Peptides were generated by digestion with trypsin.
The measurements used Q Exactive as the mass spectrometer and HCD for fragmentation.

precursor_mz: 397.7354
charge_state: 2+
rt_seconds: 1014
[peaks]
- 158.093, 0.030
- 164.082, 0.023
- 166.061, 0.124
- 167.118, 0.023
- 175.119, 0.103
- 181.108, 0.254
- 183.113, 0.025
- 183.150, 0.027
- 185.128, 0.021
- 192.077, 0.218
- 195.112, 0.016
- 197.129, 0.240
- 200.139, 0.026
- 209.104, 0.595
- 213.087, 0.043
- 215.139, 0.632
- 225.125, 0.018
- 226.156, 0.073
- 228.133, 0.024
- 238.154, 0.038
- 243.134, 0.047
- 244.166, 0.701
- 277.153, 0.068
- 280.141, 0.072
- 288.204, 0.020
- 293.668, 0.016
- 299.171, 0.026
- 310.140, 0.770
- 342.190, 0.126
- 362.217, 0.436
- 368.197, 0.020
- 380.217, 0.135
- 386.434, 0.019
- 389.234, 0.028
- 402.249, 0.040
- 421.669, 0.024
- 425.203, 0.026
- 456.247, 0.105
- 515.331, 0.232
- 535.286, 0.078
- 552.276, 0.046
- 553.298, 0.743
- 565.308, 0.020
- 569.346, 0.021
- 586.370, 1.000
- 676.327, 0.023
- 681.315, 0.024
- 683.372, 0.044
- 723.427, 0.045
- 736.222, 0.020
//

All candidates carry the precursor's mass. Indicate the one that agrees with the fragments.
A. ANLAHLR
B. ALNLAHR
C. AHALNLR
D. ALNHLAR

C: AHALNLR.

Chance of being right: 99%
Matched peaks:
| m/z | ion |
|---|---|
| 175.119 | y1 |
| 288.204 | y2 |
| 402.249 | y3 |
| 515.331 | y4 |
| 586.370 | y5 |
| 723.427 | y6 |
| 362.217 | y6^2+ |
| 209.104 | b2 |
| 280.141 | b3 |
| 158.093 | y1-NH3 |
| 569.346 | y5-NH3 |
| 181.108 | a2 |
| 299.171 | int. ALN |